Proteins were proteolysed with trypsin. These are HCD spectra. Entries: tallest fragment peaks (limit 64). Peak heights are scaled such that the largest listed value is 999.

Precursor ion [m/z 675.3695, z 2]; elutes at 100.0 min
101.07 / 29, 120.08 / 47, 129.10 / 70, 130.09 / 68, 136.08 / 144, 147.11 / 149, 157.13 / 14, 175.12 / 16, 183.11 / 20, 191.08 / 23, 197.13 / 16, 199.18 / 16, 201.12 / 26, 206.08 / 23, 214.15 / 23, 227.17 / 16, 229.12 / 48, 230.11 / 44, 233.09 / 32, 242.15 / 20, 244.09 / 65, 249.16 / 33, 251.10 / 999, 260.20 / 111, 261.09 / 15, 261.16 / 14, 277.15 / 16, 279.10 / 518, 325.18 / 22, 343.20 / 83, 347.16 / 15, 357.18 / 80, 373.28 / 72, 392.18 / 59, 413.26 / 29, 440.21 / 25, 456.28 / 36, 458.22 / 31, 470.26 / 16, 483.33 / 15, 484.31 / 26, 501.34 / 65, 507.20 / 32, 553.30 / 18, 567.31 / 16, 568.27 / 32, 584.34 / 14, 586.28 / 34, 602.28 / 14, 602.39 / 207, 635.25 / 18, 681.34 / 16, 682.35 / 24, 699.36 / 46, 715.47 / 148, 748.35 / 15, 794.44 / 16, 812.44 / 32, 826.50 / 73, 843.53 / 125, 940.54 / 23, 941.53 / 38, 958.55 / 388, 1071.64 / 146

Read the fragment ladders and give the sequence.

The uncharged mass of the precursor at m/z 675.3695 (2+) is 1348.724 Da.

Take water plus a proton (19.018) as the start and read the y series from the C-terminus:
y1 147.11: +128.09 = K
y2 260.20: +113.09 = L/I
y3 373.28: +113.08 = L/I
y4 501.34: +128.06 = Q
y5 602.39: +101.05 = T
y6 715.47: +113.08 = L/I
y7 843.53: +128.06 = Q
y8 958.55: +115.02 = D
y9 1071.64: +113.09 = L/I
The whole peptide (MH+) lies 278.09 above the last y ion, matching a gap that could be D + Y, or F + M, or M + M(+15.99)

b ladder, starting at 1.007 for a proton, read from the N-terminus:
b2 279.10: +278.09 = a gap that could be D + Y, or F + M, or M + M(+15.99)
b3 392.18: +113.08 = L/I
b4 507.20: +115.02 = D
b6 748.35: +241.15 = a gap that could be L/I + Q

Partial sequence: {278.09}LDQLTQLLK. Leu and Ile weigh the same, so both are written L.

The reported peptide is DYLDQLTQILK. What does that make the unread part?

278.09: DY, 278.090 by calculation
Peptide mass: 1348.724 Da (calculated).

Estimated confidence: 0.99
Fragment assignments: 101.07 -> immonium Q | 129.10 -> y1-H2O | 130.09 -> y1-NH3 | 136.08 -> immonium Y | 147.11 -> y1 | 199.18 -> int(IL-CO) | 201.12 -> int(LD-CO) | 214.15 -> int(QL-CO) | 227.17 -> int(IL) | 229.12 -> int(LD) | 230.11 -> int(TQ) | 242.15 -> int(QL) | 244.09 -> int(DQ) | 249.16 -> int(YL-CO) | 251.10 -> a2 | 260.20 -> y2 | 261.09 -> b2-H2O | 277.15 -> int(YL) | 279.10 -> b2 | 325.18 -> int(QLT-H2O) | 343.20 -> int(QLT) | 357.18 -> int(LDQ) | 373.28 -> y3 | 392.18 -> b3 | 413.26 -> y7-H2O^2+ | 456.28 -> int(LTQI) | 458.22 -> int(DQLT) | 470.26 -> int(LDQL) | 483.33 -> y4-H2O | 484.31 -> y4-NH3 | 501.34 -> y4 | 507.20 -> b4 | 602.39 -> y5 | 715.47 -> y6 | 748.35 -> b6 | 826.50 -> y7-NH3 | 843.53 -> y7 | 940.54 -> y8-H2O | 941.53 -> y8-NH3 | 958.55 -> y8 | 1071.64 -> y9